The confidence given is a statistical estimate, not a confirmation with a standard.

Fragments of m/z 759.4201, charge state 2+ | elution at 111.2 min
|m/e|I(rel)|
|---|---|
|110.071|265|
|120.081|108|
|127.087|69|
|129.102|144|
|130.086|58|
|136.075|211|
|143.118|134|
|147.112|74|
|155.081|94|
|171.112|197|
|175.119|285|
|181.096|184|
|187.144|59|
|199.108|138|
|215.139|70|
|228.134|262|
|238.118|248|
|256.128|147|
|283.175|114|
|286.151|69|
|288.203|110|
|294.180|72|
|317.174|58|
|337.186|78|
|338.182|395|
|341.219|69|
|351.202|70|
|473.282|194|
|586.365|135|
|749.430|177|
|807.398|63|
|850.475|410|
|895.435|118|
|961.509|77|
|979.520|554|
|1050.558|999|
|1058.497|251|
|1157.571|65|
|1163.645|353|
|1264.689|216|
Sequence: VGPTLAETYIGIQR (confidence 99%)
Mods: none | Formula: C68H112N18O21 | Calculated mass: 1516.8249 Da | Precursor error: +0.5 ppm | Explained intensity: 71% | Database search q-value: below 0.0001 | Order not fixed by the main ion series: V1-P3, G11-Q13
Ions assigned: y1 175.119 | y4 473.282 | y5 586.365 | y6 749.430 | y7 850.475 | y8 979.520 | y9 1050.558 | y10 1163.645 | y11 1264.689 | y2-NH3 286.151 | y8-H2O 961.509 | b4-H2O 337.186 | a2 129.102 | internal GP-CO 127.087 | internal IG-CO 143.118 | internal GP 155.081 | internal IG 171.112 | internal PT-H2O 181.096 | internal TL-CO 187.144 | internal PT 199.108 | internal TL 215.139 | internal GPT-H2O 238.118 | internal GPT 256.128 | immonium Y 136.075

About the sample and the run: Sample: Schistosoma mansoni. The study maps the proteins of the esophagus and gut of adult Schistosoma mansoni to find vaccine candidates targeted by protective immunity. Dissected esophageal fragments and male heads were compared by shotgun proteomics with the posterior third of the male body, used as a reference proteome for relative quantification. Sample conditions: material: male head; time: adult, 45 days after mouse infection; sex: male. The enzyme used for digestion was trypsin.